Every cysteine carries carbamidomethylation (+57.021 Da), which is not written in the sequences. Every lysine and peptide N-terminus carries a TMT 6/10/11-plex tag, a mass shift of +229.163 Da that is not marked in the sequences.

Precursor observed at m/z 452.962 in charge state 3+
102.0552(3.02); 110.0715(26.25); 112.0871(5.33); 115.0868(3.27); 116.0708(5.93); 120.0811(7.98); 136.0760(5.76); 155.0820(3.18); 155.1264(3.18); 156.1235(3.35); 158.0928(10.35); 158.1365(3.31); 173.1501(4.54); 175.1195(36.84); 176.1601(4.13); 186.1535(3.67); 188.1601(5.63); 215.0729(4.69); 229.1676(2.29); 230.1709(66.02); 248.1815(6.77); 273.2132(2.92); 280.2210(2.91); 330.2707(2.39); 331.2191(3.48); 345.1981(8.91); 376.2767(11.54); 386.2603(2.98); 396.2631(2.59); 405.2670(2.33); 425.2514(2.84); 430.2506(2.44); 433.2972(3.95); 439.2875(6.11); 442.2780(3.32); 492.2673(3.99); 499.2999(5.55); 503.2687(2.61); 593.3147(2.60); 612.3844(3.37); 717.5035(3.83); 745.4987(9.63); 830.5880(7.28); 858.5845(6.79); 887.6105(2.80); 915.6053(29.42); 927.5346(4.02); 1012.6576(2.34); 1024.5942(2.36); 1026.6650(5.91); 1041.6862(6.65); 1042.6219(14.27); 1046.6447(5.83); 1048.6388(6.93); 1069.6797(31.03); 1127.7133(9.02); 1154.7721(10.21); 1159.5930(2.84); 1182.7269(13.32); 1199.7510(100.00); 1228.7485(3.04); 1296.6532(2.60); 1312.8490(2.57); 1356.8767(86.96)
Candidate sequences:
* TGKLGPGLR 0.99
Mods: only the fixed ones; Share of listed intensity explained: 50%; Bonds covered: 7 of 8; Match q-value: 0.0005; Organism: Homo sapiens; Observed mass: 1355.864 Da; Order taken from the database: G2-K3
Assigned peaks: {"p": 1356.8767, "tag ion": 230.1709, "y(1)": 175.1195, "b(7)": 1069.6797, "b(5)": 915.6053, "y(1)-NH3": 158.0928, "b(3)": 745.4987, "a(4)": 830.5880, "b(4)": 858.5845, "a(7)": 1041.6862, "y(8)": 1026.6650, "y(5)": 499.2999, "immonium R-NH3": 112.0871, "a(3)": 717.5035, "b(1)": 331.2191, "y(6)": 612.3844, "y(4)": 442.2780, "y(4)-NH3": 425.2514, "a(5)": 887.6105, "b(6)": 1012.6576}

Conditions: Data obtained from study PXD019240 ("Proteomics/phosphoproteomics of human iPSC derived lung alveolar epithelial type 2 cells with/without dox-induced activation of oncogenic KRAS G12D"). The biological source of the sample is Homo sapiens. Proteolytic enzyme: trypsin. Instrument: Q Exactive HF-X. Processing: isotope clusters collapsed and converted to charge 1; other peaks left as measured.